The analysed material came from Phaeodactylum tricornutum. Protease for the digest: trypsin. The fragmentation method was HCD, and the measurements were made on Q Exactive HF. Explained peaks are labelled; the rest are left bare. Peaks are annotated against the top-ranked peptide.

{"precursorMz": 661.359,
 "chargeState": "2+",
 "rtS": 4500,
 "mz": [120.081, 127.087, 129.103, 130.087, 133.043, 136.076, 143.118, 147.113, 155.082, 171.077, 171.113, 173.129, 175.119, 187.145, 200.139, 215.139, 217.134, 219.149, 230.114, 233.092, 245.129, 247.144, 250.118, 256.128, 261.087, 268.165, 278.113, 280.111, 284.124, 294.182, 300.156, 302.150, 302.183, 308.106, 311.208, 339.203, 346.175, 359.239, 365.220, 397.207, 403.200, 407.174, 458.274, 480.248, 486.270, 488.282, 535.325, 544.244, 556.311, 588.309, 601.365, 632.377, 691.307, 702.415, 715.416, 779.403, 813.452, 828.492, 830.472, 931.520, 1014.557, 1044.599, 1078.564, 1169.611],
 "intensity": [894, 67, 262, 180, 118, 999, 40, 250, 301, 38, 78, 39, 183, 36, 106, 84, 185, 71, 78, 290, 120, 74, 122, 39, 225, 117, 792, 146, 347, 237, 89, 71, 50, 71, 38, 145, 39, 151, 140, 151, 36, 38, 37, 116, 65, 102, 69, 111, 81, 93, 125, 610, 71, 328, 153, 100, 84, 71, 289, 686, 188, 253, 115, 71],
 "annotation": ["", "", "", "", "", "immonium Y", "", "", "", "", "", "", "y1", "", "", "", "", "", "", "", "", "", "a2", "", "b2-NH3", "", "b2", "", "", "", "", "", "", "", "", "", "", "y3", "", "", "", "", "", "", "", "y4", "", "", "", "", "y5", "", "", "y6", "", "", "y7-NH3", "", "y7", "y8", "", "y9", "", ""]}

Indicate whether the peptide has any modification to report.
Modifications to report: none.

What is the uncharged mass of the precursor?
(m/z − 1.00728) × 2 = 1320.703 Da.

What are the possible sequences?
YNITQTIEAIR
Match confidence: confident
Probably mixed in: FPGELM[+15.9949]PGLAFK (2+, m/z 661.85): y1 147.113; b2 245.129; y2 294.182; b3 302.150; y3 365.220; y5 535.325; y6 632.377; b6 691.307; y10 1078.564